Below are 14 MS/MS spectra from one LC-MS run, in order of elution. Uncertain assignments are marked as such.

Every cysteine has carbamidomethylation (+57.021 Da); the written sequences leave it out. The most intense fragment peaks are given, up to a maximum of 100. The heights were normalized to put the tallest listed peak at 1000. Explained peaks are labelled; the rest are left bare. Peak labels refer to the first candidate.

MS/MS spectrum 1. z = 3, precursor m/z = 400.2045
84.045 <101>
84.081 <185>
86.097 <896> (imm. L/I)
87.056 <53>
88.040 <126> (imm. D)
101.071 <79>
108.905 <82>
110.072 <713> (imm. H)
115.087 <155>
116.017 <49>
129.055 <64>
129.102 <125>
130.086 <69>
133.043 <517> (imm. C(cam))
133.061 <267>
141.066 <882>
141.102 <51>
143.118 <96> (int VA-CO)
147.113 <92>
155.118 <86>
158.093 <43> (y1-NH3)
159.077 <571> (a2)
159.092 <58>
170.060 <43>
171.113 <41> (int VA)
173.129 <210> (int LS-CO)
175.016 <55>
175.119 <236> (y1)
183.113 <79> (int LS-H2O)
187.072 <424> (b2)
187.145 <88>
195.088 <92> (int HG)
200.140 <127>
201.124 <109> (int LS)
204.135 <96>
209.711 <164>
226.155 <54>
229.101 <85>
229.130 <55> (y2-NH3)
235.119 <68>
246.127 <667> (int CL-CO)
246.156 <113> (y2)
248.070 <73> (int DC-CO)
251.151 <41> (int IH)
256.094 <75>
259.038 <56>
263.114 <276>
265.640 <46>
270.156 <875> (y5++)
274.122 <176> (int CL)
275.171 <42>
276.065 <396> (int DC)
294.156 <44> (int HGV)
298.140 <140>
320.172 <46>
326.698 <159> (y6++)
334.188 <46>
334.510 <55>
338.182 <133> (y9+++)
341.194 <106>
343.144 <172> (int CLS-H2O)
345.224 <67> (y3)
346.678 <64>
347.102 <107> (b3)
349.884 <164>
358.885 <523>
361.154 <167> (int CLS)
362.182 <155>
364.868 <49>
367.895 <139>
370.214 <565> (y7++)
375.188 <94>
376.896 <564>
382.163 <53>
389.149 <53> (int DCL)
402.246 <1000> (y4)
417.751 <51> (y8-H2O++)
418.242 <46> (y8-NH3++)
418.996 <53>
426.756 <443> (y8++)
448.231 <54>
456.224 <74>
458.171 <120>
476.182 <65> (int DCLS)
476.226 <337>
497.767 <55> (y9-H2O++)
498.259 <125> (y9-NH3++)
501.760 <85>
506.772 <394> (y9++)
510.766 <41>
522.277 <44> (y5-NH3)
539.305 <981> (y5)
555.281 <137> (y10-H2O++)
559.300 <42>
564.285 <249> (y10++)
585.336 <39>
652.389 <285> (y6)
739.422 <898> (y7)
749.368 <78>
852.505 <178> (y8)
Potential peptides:
  ADCLSIHGVAR, probability 99%

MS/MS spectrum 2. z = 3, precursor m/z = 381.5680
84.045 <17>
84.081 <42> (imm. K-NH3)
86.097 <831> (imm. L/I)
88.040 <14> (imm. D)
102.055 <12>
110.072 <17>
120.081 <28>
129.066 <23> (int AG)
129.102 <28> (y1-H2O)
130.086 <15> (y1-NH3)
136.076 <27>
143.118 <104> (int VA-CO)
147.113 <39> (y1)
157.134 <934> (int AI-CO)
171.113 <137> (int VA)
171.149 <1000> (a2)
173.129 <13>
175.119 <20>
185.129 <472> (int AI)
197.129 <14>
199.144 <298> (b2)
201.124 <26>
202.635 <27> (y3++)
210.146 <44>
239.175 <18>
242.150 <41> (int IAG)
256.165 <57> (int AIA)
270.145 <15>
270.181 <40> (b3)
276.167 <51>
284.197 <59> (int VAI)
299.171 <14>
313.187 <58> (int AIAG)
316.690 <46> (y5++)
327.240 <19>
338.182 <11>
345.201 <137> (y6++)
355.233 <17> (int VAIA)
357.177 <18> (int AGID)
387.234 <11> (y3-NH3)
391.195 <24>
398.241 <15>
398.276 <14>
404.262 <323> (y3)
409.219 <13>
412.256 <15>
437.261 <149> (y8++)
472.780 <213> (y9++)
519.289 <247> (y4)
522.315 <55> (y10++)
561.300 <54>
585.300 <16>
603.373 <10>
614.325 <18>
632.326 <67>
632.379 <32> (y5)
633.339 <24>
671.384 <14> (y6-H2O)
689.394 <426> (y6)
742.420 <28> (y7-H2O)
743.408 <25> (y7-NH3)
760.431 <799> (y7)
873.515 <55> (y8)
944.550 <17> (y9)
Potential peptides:
  VVAIAGIDTRK, probability 99%

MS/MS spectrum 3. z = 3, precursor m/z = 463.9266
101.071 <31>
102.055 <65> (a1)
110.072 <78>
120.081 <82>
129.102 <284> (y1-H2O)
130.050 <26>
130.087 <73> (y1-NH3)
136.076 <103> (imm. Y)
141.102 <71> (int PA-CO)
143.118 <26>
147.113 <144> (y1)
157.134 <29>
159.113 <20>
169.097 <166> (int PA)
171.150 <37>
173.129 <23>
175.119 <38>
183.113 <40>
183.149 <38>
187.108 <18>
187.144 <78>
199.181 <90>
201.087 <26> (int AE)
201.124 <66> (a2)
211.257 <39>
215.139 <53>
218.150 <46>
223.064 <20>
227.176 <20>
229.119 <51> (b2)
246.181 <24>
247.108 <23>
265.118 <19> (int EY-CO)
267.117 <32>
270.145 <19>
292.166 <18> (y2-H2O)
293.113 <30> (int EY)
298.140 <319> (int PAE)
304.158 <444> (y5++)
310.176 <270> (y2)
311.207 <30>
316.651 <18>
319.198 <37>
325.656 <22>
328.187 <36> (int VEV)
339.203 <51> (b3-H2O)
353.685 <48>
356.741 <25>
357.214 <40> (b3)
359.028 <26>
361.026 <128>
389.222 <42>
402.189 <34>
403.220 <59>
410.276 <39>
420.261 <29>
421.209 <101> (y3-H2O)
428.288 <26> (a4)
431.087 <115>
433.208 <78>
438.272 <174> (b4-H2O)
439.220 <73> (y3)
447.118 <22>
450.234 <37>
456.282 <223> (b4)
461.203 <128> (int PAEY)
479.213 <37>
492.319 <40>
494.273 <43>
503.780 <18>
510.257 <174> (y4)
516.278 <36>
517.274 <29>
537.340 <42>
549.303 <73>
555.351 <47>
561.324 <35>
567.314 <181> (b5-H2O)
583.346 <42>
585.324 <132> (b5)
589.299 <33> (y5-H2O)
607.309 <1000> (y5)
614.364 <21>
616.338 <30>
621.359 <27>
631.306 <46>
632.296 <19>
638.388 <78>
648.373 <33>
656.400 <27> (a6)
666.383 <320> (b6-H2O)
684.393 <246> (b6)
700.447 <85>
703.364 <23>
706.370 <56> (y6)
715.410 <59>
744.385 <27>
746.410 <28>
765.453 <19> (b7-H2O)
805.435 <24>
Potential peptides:
  EVKVEVVPAEYK, probability 99%

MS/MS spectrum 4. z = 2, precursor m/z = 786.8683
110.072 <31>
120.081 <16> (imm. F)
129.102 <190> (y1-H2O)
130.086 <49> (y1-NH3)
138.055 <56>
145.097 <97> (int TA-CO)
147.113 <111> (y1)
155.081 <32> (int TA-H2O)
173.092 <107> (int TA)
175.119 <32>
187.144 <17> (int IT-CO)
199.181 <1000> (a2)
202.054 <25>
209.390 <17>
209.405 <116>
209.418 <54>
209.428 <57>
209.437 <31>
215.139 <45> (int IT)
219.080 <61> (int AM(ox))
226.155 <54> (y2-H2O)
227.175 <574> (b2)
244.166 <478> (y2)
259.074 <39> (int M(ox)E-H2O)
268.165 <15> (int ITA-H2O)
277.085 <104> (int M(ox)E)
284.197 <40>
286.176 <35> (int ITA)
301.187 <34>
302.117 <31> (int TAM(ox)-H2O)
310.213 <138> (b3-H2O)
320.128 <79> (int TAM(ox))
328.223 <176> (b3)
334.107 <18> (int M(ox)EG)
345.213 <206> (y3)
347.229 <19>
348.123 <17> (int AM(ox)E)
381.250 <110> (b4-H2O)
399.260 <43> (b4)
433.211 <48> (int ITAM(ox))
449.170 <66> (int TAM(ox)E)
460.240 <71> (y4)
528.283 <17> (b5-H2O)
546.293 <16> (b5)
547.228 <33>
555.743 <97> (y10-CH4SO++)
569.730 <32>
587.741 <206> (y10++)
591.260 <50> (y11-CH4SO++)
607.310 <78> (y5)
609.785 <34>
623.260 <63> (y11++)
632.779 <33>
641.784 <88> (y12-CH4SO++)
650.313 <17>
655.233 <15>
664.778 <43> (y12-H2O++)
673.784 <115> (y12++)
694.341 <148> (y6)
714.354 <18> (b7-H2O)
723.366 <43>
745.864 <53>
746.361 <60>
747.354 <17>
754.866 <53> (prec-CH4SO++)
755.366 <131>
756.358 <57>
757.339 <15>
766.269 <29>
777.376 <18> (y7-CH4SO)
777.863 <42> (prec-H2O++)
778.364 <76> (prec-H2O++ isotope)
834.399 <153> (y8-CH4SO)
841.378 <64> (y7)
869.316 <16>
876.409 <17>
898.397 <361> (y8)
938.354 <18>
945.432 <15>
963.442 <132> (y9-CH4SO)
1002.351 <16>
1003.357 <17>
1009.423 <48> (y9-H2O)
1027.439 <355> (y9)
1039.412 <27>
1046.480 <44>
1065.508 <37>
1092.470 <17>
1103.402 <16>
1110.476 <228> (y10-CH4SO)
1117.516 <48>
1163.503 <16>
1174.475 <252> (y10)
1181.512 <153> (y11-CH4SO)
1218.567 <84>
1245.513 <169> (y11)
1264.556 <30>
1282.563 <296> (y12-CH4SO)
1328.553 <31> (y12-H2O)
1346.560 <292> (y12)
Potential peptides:
  LITAM(ox)EGM(ox)SFDTPK, probability 99%

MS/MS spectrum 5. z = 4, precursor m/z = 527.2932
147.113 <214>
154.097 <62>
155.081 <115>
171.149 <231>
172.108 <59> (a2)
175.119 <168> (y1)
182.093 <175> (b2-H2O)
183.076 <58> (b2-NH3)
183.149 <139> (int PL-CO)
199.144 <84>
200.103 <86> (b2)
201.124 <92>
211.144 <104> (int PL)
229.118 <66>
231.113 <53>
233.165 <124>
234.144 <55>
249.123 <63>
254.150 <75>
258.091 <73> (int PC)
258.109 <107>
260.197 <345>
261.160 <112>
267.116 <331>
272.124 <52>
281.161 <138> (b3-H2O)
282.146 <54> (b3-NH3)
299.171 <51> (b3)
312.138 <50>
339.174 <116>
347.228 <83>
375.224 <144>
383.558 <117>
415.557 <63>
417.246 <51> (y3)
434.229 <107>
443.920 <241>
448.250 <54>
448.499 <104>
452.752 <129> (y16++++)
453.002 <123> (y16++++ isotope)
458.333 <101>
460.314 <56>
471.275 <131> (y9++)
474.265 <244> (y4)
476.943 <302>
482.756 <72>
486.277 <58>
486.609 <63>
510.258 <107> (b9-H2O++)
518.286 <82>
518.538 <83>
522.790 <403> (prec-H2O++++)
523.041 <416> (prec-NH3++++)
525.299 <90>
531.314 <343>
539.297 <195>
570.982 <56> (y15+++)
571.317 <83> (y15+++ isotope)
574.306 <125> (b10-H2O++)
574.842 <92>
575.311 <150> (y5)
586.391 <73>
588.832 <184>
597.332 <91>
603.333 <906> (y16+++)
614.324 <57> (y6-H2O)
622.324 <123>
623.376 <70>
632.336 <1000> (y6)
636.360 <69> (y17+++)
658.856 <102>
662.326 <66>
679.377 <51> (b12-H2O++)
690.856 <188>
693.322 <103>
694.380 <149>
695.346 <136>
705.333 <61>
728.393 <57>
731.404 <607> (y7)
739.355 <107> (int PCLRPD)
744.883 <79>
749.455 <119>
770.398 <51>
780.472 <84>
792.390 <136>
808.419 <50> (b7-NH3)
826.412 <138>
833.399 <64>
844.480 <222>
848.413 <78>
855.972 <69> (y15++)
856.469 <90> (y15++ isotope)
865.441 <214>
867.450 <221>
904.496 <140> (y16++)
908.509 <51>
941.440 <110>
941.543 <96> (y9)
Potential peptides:
  QAVPCLRPDKPLVGTGIER, probability 99%

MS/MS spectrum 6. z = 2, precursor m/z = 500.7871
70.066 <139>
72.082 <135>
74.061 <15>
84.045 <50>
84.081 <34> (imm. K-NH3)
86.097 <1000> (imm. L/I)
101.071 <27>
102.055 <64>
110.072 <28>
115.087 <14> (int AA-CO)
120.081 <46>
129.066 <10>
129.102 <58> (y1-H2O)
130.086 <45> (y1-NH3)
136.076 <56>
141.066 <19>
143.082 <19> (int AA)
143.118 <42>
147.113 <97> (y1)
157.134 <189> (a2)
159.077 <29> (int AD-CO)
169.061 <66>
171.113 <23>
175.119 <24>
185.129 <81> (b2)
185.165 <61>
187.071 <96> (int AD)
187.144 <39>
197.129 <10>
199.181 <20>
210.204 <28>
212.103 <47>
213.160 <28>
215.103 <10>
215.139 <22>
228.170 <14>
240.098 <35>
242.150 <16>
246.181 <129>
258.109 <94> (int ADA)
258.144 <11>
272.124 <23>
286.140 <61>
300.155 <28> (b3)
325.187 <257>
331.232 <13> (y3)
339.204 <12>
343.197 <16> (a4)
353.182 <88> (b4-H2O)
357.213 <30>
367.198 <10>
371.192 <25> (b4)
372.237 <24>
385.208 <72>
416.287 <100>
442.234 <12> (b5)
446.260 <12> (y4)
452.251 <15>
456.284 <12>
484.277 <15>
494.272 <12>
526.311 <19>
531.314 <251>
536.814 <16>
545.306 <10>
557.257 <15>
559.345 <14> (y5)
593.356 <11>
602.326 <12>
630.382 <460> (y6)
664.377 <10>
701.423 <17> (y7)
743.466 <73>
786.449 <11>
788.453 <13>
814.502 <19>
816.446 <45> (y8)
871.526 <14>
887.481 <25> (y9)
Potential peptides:
  LADAAIDAIK, probability 99%

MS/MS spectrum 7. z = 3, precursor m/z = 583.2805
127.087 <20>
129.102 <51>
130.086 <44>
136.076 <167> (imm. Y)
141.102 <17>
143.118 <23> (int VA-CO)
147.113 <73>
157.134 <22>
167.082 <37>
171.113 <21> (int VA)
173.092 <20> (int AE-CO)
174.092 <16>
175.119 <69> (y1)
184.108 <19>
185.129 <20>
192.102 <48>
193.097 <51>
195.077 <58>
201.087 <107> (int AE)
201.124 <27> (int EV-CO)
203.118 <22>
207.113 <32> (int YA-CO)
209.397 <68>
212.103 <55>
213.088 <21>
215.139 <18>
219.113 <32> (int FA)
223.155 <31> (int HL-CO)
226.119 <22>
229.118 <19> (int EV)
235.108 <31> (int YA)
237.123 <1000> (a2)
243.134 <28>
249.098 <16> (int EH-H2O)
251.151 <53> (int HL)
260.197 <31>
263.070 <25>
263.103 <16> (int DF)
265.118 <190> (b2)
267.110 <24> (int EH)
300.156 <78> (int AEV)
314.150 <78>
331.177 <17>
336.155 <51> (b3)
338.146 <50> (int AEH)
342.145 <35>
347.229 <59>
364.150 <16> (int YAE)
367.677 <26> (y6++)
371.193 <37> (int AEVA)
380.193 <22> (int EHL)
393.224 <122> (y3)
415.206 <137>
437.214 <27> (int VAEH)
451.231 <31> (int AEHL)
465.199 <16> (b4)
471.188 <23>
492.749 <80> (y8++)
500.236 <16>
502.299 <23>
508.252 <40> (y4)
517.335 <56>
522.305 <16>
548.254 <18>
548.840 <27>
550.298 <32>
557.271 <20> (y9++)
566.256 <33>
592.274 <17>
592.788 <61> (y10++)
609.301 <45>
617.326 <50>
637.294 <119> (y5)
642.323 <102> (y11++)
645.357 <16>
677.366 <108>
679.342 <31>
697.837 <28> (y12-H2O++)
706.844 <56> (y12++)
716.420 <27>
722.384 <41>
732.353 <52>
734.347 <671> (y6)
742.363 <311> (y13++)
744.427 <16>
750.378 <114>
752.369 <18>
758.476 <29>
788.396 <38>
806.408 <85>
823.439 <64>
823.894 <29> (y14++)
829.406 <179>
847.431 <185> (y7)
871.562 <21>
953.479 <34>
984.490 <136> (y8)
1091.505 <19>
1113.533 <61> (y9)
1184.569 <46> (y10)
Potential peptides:
  TYAEVAEHLPEDFAR, probability 99%

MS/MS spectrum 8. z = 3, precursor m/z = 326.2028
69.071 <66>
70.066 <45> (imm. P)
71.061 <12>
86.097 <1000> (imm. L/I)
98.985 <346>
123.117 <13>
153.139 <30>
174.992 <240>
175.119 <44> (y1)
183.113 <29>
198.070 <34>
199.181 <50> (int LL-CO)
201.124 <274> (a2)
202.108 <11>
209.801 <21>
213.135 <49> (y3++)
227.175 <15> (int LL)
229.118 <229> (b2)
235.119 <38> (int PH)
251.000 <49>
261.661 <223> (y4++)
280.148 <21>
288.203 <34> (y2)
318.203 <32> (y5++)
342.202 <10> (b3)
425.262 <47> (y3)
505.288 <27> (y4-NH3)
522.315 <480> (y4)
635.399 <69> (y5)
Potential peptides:
  IDLLPHLR, probability 99%

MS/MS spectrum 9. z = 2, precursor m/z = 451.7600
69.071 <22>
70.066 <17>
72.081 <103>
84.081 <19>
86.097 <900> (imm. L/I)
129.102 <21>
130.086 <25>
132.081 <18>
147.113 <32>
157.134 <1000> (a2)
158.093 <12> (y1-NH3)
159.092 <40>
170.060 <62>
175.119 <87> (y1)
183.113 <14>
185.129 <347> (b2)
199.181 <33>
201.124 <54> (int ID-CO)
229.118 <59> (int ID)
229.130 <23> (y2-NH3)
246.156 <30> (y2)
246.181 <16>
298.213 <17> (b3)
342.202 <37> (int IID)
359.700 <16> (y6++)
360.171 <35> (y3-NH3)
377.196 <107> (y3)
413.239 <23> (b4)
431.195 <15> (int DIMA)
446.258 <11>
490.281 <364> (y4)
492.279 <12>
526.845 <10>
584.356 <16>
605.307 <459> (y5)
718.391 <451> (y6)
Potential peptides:
  AIIDIMAR, probability 99%

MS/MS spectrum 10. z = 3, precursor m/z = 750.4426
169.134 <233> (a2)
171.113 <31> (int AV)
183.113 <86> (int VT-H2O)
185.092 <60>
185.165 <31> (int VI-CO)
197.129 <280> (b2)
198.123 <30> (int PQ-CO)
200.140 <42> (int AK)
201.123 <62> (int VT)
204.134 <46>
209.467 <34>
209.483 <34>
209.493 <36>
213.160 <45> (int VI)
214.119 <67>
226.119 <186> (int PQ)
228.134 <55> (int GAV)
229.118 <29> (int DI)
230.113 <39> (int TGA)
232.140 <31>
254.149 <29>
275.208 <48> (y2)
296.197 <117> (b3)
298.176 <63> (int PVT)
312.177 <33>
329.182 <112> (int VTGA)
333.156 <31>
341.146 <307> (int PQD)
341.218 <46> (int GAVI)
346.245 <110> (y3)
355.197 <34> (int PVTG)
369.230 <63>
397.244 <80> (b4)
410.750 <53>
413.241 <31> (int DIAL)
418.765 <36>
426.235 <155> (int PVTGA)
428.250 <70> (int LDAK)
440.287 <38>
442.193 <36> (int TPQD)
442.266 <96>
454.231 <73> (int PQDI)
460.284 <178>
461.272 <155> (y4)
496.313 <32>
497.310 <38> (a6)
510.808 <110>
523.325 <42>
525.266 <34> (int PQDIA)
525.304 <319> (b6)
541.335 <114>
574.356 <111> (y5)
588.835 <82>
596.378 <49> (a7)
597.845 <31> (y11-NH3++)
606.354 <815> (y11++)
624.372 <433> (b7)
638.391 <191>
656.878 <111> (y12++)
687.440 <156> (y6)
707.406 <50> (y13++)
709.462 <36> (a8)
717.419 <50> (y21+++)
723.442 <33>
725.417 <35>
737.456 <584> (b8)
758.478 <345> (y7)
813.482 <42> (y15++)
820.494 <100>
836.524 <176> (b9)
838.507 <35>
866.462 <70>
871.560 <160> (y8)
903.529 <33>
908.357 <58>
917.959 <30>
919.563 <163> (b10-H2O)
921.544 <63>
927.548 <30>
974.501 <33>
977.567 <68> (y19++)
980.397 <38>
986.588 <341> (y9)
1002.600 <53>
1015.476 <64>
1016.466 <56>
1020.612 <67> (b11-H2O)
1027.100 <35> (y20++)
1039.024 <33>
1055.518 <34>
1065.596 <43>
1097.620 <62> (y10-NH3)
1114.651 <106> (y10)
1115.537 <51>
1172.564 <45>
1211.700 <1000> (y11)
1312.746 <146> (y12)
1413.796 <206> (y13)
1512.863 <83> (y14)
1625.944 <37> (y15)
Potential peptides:
  VPVTGAVIVTTPQDIALLDAKK, probability 95%

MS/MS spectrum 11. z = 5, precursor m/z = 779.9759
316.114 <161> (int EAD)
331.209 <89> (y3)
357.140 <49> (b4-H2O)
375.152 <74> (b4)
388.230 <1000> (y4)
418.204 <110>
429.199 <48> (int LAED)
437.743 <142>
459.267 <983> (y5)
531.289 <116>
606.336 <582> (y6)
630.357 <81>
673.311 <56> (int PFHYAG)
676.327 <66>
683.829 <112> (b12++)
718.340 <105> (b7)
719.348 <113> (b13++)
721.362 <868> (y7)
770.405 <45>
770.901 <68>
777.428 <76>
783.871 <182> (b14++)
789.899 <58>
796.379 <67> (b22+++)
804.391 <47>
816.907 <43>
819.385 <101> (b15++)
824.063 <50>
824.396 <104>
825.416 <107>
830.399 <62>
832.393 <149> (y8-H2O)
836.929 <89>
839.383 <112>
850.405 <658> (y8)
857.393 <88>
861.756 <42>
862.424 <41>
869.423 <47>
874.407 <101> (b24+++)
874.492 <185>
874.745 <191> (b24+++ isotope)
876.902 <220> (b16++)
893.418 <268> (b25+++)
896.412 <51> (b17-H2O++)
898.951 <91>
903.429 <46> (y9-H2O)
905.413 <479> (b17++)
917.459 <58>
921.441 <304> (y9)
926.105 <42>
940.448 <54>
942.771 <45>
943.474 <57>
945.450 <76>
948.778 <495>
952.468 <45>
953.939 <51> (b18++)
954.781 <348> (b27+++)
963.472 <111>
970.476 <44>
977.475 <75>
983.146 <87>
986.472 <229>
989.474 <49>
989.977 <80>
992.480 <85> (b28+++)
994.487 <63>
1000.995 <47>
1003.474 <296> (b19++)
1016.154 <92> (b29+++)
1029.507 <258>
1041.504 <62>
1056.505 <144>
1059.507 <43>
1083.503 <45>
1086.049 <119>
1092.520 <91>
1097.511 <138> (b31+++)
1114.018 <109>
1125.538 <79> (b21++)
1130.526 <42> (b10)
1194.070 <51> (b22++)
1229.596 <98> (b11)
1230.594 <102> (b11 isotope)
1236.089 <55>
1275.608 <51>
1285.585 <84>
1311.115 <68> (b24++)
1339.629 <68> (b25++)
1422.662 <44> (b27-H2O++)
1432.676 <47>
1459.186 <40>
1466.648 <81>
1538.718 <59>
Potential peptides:
  ASTDPFVHQFVHAEADGPVPFHYAGPSLAEDFAGGVR, probability 99%

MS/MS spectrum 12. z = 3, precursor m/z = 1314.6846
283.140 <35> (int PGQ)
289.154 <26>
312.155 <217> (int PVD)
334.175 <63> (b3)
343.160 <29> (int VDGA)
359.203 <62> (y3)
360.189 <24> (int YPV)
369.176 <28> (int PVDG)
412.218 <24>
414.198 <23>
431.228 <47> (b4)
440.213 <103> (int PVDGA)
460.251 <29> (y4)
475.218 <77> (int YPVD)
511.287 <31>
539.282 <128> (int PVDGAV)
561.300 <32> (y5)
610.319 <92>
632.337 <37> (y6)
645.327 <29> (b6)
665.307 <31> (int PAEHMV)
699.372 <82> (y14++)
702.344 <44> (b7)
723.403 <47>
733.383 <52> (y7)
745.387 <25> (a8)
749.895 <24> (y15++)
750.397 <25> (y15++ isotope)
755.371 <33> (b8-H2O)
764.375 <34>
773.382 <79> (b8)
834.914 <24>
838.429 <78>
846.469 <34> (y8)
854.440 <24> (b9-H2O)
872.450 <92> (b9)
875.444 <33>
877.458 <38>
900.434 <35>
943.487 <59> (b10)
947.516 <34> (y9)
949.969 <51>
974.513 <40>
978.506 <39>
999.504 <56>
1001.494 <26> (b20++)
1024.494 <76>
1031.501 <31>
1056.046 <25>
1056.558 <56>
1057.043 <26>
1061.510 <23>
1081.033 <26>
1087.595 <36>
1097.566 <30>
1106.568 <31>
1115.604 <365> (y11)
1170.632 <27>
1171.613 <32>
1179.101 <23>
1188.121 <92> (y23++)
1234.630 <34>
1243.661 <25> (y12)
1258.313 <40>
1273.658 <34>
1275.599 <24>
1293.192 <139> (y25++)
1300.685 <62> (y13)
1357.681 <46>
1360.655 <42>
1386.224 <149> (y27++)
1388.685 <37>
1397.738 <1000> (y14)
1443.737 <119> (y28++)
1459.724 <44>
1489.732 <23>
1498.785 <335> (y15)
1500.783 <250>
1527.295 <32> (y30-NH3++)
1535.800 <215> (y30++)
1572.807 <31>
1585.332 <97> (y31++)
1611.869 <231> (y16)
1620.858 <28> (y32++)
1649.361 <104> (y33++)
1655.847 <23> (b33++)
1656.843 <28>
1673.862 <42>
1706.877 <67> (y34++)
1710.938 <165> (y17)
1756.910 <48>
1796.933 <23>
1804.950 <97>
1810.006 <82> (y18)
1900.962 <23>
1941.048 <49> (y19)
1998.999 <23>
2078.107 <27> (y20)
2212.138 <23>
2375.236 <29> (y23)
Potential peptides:
  GIYPVDGAVALDGEPLPAEHMVVLTPGQPATLTATTPSR, probability 99%

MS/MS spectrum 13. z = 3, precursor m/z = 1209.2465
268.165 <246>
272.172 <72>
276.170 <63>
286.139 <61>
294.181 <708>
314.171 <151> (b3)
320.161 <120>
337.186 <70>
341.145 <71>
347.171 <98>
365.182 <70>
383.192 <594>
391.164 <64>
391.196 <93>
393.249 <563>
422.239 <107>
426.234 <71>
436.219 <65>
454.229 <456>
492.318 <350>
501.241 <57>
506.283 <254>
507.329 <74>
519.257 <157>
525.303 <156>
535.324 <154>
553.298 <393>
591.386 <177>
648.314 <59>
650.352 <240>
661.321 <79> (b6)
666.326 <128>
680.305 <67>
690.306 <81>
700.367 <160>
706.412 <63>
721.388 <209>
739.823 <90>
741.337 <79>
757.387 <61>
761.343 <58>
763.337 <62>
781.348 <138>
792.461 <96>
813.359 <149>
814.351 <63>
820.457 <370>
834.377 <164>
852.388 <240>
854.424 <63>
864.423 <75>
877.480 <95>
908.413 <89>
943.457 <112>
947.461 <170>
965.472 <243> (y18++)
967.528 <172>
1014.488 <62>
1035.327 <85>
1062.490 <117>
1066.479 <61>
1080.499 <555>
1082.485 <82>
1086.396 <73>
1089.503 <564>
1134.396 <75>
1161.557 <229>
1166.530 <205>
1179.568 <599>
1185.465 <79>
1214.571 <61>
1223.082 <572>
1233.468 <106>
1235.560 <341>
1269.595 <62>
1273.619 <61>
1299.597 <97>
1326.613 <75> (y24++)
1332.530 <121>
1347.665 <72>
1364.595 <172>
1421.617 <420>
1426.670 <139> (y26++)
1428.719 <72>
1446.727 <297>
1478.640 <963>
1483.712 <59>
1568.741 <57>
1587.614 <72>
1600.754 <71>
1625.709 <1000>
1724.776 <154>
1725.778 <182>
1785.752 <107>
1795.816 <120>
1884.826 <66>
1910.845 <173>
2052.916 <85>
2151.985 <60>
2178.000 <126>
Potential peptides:
  DVVLSM(ox)ISLDYDDTLMAAAGHQAEAILEEIM(ox)TK, probability 45%
  DVVLSM(ox)ISLDYDDTLM(ox)AAAGHQAEAILEEIMTK, probability 10%
  other, probability 45%
The fragments leave the site open.

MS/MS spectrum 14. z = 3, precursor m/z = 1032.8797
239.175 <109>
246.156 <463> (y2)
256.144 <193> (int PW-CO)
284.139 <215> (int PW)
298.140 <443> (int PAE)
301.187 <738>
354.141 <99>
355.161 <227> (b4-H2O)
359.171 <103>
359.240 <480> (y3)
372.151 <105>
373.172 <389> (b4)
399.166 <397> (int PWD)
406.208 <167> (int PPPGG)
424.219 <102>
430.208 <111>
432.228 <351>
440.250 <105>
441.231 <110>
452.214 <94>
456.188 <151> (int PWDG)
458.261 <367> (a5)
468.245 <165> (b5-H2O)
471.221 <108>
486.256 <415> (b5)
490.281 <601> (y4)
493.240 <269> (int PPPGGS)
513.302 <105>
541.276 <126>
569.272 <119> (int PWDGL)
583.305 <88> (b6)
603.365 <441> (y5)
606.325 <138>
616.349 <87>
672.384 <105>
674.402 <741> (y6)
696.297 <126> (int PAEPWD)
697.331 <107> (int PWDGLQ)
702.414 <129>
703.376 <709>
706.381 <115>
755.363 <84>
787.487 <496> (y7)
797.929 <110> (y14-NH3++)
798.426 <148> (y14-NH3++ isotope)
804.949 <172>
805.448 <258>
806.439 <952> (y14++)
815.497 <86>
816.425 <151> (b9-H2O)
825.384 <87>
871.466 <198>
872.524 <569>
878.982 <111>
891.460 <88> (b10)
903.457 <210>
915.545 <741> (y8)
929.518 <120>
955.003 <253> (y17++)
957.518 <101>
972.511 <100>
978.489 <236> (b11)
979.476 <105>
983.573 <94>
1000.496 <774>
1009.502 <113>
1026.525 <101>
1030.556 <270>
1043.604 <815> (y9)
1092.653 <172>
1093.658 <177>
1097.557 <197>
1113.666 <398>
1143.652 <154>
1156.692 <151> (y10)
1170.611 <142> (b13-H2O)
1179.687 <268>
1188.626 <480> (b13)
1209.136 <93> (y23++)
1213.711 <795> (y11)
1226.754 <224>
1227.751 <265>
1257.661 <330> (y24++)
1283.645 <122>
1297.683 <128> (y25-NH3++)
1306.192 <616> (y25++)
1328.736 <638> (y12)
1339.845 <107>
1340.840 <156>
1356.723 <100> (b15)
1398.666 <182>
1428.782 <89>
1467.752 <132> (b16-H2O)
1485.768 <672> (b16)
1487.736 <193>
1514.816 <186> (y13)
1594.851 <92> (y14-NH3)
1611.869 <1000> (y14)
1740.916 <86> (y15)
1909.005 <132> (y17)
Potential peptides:
  GLSDLPPPGGSPLPAEPWDGLQQLALMIAR, probability 99%
Probably mixed in: ENQVGQVTGLAWTEVGGDLLTIEAAIMPGK, charge 3, m/z 1033.20; its peaks: y3 = 301.187, b3 = 372.151, y4 = 432.228, b4 = 471.221, y6 = 616.349, b7 = 755.363, y9 = 929.518, b10 = 1026.525, y10 = 1030.556, b11 = 1097.557, y11 = 1143.652, b12 = 1283.645, y14 = 1428.782

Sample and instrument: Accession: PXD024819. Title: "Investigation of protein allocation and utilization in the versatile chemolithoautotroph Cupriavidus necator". The sample was obtained from Cupriavidus necator H16. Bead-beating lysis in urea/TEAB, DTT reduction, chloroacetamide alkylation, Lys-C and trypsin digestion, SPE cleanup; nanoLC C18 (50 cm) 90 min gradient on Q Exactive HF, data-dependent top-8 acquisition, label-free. The sample: strain: H16 (DSM 428); genome: GCA_000009285.2; material: whole cells; setting: chemostat steady state; medium: minimal medium, ammonium limitation (fructose carbon source); dilution rate: 0.20 per hour. The protease used was trypsin. Mass spectrometer Q Exactive HF, fragmentation HCD.